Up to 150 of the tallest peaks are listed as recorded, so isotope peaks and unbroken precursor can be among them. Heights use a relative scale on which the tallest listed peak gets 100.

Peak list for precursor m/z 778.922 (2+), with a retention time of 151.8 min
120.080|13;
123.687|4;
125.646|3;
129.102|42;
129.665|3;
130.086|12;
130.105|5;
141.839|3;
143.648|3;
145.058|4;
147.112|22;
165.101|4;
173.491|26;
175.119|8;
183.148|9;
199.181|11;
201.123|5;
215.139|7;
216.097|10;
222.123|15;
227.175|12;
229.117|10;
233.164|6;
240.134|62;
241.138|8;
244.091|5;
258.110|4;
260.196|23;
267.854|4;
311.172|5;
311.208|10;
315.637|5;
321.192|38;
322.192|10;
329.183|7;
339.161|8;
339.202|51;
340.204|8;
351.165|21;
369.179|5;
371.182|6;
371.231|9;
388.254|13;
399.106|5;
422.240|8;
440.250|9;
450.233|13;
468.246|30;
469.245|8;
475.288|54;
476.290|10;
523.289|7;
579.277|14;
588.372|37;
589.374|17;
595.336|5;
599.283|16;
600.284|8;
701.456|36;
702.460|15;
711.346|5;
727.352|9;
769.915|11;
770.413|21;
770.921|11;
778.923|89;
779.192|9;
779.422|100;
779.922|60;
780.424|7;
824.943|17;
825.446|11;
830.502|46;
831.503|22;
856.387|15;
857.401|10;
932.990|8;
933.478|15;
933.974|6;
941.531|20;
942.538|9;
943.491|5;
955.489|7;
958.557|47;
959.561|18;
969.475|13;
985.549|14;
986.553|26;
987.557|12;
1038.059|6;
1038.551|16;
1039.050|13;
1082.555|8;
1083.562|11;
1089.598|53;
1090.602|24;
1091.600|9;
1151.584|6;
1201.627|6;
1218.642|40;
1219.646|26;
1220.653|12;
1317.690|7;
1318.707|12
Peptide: (-17.03)-QKVEMQEILSQLK [99%]
Modifications: cyclisation to pyroglutamate on the N-terminus; Bonds covered: 11 of 12; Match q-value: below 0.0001; Source protein: Calcium homeostasis modulator protein 6 (Calhm6, Q8C9E8); Protein's organism: Mus musculus; Precursor neutral mass: 1555.829 Da; Stretches of unproven order: Q1-K2
Ions assigned: 129.102 y1-H2O | 130.086 y1-NH3 | 130.105 y1-H2O isotope | 147.112 y1 | 199.181 IL-CO internal | 201.123 LS internal | 216.097 SQ internal | 222.123 b2-H2O | 227.175 IL internal | 229.117 VE internal | 240.134 b2 | 241.138 b2 isotope | 258.110 QE internal | 260.196 y2 | 311.172 LSQ-H2O internal | 311.208 a3 | 321.192 b3-H2O | 322.192 b3-H2O isotope | 329.183 LSQ internal | 339.202 b3 | 340.204 b3 isotope | 371.231 y3-NH3 | 388.254 y3 | 440.250 a4 | 450.233 b4-H2O | 468.246 b4 | 469.245 b4 isotope | 475.288 y4 | 476.290 y4 isotope | 588.372 y5 | 589.374 y5 isotope | 599.283 b5 | 600.284 b5 isotope | 701.456 y6 | 702.460 y6 isotope | 727.352 b6 | 769.915 precursor-H2O++ | 770.413 precursor-NH3++ | 770.921 precursor-NH3++ isotope | 778.923 precursor++ | 779.422 precursor++ isotope | 779.922 precursor++ 2nd isotope | 780.424 precursor++ 3rd isotope | 830.502 y7 | 831.503 y7 isotope | 856.387 b7 | 941.531 y8-NH3 | 942.538 y8-NH3 isotope | 958.557 y8 | 959.561 y8 isotope | 969.475 b8 | 1082.555 b9 | 1089.598 y9 | 1090.602 y9 isotope | 1091.600 y9 2nd isotope | 1151.584 b10-H2O | 1218.642 y10 | 1219.646 y10 isotope | 1220.653 y10 2nd isotope

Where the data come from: The specimen is from Mus musculus. Proteins were digested with trypsin. Fragment spectra were generated by HCD and measured on Orbitrap Fusion Lumos.